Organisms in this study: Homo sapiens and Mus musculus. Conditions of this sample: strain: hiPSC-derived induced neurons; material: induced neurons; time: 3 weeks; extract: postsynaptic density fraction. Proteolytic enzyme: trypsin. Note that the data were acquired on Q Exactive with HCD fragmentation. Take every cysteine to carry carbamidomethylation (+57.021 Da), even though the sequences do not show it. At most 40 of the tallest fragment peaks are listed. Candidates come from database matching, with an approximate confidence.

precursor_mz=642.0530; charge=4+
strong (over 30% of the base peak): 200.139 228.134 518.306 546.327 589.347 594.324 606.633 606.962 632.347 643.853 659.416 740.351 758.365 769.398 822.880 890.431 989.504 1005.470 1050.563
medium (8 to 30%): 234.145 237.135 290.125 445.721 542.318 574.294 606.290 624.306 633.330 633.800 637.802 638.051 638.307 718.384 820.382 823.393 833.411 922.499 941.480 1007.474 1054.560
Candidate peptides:
1) [Acetyl]-HQGVM[Oxidation]VGMGQKDSYVGDEAQSKR (55%)
2) [Acetyl]-HQGVMVGM[Oxidation]GQKDSYVGDEAQSKR (35%)
Neutral mass: 2564.183 Da
Ions assigned, assuming the first: b2-H2O = 290.125; y8^2 = 445.721; y4 = 518.306; y5 = 589.347; b11^2 = 606.290; parent-NH3^4 = 637.802; parent-NH3^4 M+1 = 638.051; parent-NH3^4 M+2 = 638.307; y6 = 718.384; y7 = 833.411; y8 = 890.431; y9 = 989.504